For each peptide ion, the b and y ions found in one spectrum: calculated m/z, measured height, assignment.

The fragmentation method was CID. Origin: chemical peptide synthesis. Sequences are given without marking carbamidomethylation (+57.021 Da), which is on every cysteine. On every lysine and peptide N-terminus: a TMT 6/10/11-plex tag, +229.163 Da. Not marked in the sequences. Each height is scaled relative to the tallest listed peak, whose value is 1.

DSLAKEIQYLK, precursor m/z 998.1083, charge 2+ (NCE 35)
345.197;0.05 [b1],
376.276;0.13 [y1],
432.229;0.03 [b2],
487.308;0.01 [b5++],
489.360;0.08 [y2],
545.313;0.03 [b3],
551.829;0.03 [b6++],
608.371;0.02 [b7++],
616.350;0.04 [b4],
652.423;0.10 [y3],
672.400;0.07 [b8++],
690.437;0.03 [y7++],
725.955;0.06 [y8++],
753.932;0.06 [b9++],
780.482;0.09 [y4],
782.497;0.03 [y9++],
810.474;0.07 [b10++],
826.013;1.00 [y10++],
893.566;0.12 [y5],
973.608;0.08 [b5],
1022.608;0.08 [y6],
1102.651;0.15 [b6],
1215.735;0.10 [b7],
1343.793;0.11 [b8],
1379.866;0.06 [y7],
1450.903;0.04 [y8],
1506.857;0.07 [b9],
1563.987;0.01 [y9],
1619.941;0.10 [b10],
1651.019;0.05 [y10]

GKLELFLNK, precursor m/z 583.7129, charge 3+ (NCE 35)
188.642;0.02 [y1++],
287.192;0.01 [b1],
322.728;0.04 [b2++],
375.739;0.01 [y4++],
376.276;0.20 [y1],
379.270;0.07 [b3++],
443.792;1.00 [b4++],
490.319;0.47 [y2],
500.334;0.44 [b5++],
573.868;0.84 [b6++],
603.403;0.31 [y3],
630.410;0.47 [b7++],
644.450;0.02 [b2],
687.431;0.29 [b8++],
731.974;0.05 [y8++],
750.471;0.24 [y4],
863.555;0.25 [y5],
886.576;0.03 [b4],
992.598;0.05 [y6],
999.660;0.03 [b5],
1105.682;0.02 [y7],
1146.729;0.02 [b6],
1259.813;0.02 [b7]

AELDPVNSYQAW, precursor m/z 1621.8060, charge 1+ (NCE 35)
543.334;0.05 [b3],
658.361;1.00 [b4],
755.414;0.03 [b5],
854.482;0.15 [b6],
964.452;0.12 [y8],
968.525;0.16 [b7],
1055.557;0.11 [b8],
1079.479;0.01 [y9],
1218.620;0.18 [b9],
1346.679;0.58 [b10],
1417.716;0.76 [b11]

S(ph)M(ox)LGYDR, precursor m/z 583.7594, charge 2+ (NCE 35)
175.119;0.13 [y1],
255.619;0.02 [y4++],
290.146;0.04 [y2],
397.169;0.13 [b1],
453.209;0.07 [y3],
510.231;0.25 [y4],
544.204;1.00 [b2],
623.315;0.08 [y5],
657.288;0.12 [b3],
714.310;0.06 [b4],
770.350;0.15 [y6],
877.373;0.07 [b5],
992.400;0.29 [b6]

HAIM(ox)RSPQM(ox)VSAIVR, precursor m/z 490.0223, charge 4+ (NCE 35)
175.119;0.07 [y1],
219.637;0.03 [b2++],
229.658;0.01 [y4++],
273.174;0.01 [y5++],
274.187;0.04 [y2],
276.179;0.06 [b3++],
322.708;0.03 [y6++],
346.862;0.01 [b7+++],
349.696;0.04 [b4++],
367.229;0.08 [b1],
387.271;0.14 [y3],
389.548;0.44 [b8+++],
396.226;0.06 [y7++],
420.568;0.03 [y11+++],
427.747;0.03 [b5++],
438.266;1.00 [b2],
458.309;0.49 [y4],
460.255;0.11 [y8++],
469.580;0.31 [y12+++],
471.263;0.24 [b6++],
500.594;0.14 [b11+++],
507.274;0.06 [y13+++],
508.781;0.04 [y9++],
519.789;0.03 [b7++],
524.273;0.04 [b12+++],
530.953;0.06 [y14+++],
545.341;0.66 [y5],
551.350;0.10 [b3],
552.298;0.07 [y10++],
583.819;0.52 [b8++],
594.990;0.11 [b14+++],
630.348;0.07 [y11++],
644.409;0.18 [y6],
657.336;0.54 [b9++],
698.386;0.03 [b4],
703.866;0.34 [y12++],
706.871;0.13 [b10++],
750.387;0.03 [b11++],
760.408;0.01 [y13++],
785.905;0.04 [b12++],
791.444;0.04 [y7]